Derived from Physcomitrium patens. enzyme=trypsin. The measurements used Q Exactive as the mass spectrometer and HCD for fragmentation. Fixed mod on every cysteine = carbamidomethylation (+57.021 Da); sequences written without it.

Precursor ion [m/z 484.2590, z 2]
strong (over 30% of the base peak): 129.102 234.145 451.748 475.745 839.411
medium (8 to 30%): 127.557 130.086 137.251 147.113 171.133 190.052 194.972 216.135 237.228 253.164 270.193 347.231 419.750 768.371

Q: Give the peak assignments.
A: y(1)-18 (129.102), y(1)-17 (130.086), y(1) (147.113), y(2)-18 (216.135), y(2) (234.145), y(3) (347.231), precursor-17^2+ (475.745), y(6) (768.371), y(7) (839.411)

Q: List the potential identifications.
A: KAEEYLSK (firm)

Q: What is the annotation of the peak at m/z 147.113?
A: m/z 147.113 is assigned as y(1), that is, the last residue (K), charge 1+.

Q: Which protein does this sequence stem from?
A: NAD(P)-binding domain-containing protein (LOC112292471, A9TK47), residues 159 to 166.

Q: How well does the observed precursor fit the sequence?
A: Taking 484.2584 as the calculated m/z, the error equals +1.3 ppm.